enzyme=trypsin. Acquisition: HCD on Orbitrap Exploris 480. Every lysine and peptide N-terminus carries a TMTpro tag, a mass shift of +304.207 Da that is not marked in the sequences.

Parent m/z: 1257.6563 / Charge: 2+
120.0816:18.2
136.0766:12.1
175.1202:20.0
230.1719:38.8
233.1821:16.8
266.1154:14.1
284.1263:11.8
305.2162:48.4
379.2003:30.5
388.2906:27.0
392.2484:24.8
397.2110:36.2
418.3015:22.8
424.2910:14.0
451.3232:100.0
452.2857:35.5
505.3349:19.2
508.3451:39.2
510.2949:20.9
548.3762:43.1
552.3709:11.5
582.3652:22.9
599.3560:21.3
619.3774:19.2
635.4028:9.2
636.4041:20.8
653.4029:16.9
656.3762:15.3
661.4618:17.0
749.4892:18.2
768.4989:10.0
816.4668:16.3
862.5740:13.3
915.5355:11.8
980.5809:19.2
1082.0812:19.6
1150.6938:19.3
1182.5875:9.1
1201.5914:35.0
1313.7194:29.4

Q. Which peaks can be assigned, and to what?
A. 451.3232 = y1 | 582.3652 = y2 | 653.4029 = y3 | 816.4668 = y4 | 915.5355 = y5 | 1313.7194 = y9 | 452.2857 = b1 | 599.3560 = b2 | 656.3762 = b3 | 1201.5914 = b8 | 424.2910 = a1 | 266.1154 = int(PGE-18) | 284.1263 = int(PGE) | 120.0816 = immonium F | 136.0766 = immonium Y | 305.2162 = cleaved tag

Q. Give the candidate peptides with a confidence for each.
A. FFGPGEFDPSVDVYAMK, probability 99%